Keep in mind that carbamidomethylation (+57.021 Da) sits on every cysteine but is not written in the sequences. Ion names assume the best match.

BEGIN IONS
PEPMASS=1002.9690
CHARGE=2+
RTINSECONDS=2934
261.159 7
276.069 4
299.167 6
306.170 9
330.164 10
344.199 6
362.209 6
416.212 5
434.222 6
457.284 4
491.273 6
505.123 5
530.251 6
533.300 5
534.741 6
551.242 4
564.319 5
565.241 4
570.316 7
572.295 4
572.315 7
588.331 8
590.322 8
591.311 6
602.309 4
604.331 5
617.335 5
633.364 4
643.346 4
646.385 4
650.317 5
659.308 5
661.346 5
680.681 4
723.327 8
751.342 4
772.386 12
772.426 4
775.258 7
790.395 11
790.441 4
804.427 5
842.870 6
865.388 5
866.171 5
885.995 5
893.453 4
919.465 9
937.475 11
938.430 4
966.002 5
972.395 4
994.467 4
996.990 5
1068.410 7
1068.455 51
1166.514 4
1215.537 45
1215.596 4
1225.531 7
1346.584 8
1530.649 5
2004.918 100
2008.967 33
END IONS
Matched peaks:
ion	m/z
y4	434.222
y5	533.300
y9	1068.455
y9++	534.741
y10	1215.537
y13	1530.649
b2	261.159
b3	362.209
b5	590.322
b6	661.346
b7	790.395
b8	937.475
y4-H2O	416.212
b3-H2O	344.199
b4-H2O	457.284
b5-H2O	572.315
b6-H2O	643.346
b7-H2O	772.386
b8-H2O	919.465
a6	633.364
precursor-NH3++	994.467
Proposed peptides:
* LFTLDAEFPYCDVETGK (99%)
Mods: only the fixed ones
Elemental formula: C91H133N19O30S
Explained intensity: 39%
Protein: DUF1353 domain-containing protein (CCNA_00218, A0A0H3C324)
Residues: 63-79
Measured neutral mass: 2003.923 Da
Residues whose order the peaks leave open: L1-F2, P9-D12, E14-K17

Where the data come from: The biological source of the sample is Caulobacter vibrioides NA1000. Conditions of this sample: strain: NA1000; medium: PYE. The digest was prepared with trypsin. Instrument of acquisition: timsTOF Pro.